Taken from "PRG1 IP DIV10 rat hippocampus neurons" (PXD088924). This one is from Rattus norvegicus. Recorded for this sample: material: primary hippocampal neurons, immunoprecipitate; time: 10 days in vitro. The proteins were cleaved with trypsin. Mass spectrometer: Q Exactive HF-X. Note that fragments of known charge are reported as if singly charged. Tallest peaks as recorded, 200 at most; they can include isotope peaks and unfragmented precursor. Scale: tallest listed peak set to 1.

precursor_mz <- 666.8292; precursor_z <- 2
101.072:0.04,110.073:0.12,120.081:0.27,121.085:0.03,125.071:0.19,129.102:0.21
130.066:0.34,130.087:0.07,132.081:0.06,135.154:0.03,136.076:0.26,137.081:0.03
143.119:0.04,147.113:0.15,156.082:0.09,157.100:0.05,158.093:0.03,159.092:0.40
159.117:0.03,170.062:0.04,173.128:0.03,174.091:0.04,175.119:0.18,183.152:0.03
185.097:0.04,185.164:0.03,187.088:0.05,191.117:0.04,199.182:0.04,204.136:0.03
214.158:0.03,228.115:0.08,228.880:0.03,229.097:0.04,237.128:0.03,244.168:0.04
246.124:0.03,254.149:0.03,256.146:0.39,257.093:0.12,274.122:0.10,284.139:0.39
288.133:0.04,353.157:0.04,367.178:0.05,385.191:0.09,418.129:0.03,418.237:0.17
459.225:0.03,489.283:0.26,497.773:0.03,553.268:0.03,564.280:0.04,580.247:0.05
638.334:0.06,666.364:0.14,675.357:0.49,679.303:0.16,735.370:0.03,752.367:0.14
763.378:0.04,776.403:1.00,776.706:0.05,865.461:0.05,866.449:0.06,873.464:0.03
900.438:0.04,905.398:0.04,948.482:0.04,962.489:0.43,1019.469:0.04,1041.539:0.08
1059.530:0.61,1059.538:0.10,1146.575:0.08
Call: WSPWTWAGSVR (99%)
Modifications: none
Chemical formula: C64H85N17O15
Calculated monoisotopic mass: 1331.6411 Da
Precursor error: +2.1 ppm
Cleavages seen: 8 of 10
Neutral mass: 1331.644 Da
Annotation: 175.119 y1, 418.237 y4, 489.283 y5, 675.357 y6, 776.403 y7, 962.489 y8, 1059.538 y9, 1146.575 y10, 274.122 b2, 158.093 y1-NH3, 1041.539 y9-H2O, 353.157 b3-H2O, 246.124 a2, 367.178 int PWT-H2O, 385.191 int PWT, 159.092 imm(W)